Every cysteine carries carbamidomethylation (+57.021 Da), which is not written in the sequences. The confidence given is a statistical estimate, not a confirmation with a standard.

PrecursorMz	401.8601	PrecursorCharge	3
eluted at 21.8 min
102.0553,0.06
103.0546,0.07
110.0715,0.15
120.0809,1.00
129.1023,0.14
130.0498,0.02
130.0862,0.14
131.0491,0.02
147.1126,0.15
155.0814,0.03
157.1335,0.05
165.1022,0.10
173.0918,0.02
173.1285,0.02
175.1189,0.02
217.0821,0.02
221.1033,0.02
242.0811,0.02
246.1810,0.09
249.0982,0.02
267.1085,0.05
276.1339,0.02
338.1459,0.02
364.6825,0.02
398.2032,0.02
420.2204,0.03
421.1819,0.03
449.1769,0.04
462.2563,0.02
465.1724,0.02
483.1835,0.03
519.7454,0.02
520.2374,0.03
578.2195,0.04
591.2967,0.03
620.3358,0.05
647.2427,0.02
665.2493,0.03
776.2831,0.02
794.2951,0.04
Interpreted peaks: 147.1126 -> y(1) +K, 246.1810 -> y(2) +V, 462.2563 -> y(4) +SE, 591.2967 -> y(5) +E, 364.6825 -> y(6)++ +H, 276.1339 -> b(2) +FQ, 129.1023 -> y(1)-H2O, 130.0862 -> y(1)-NH3, 519.7454 -> y(9)-H2O++, 217.0821 -> internal ES, 249.0982 -> internal EH-H2O, 267.1085 -> internal EH, 338.1459 -> internal AEH, 483.1835 -> internal EHES, 102.0553 -> imm. E, 110.0715 -> imm. H, 120.0809 -> imm. F
Plausible peptides: {"FQAEHESEVK": "almost certain, 99%"}
Theoretical neutral mass: 1202.5568 Da; Precursor mass error: +1.4 ppm; Bonds covered: 6 of 9; Measured neutral mass: 1202.558 Da

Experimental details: Sample species: Synechococcus elongatus PCC 7942 = FACHB-805. Sample details: strain: PCC 7942; material: isolated thylakoid membranes; genotype: wild type; medium: BG11; treatment: growth light (40 µmol photons m-2 s-1); time: 14 days. Protease used: trypsin. The mass spectrometer used for acquisition was Q Exactive.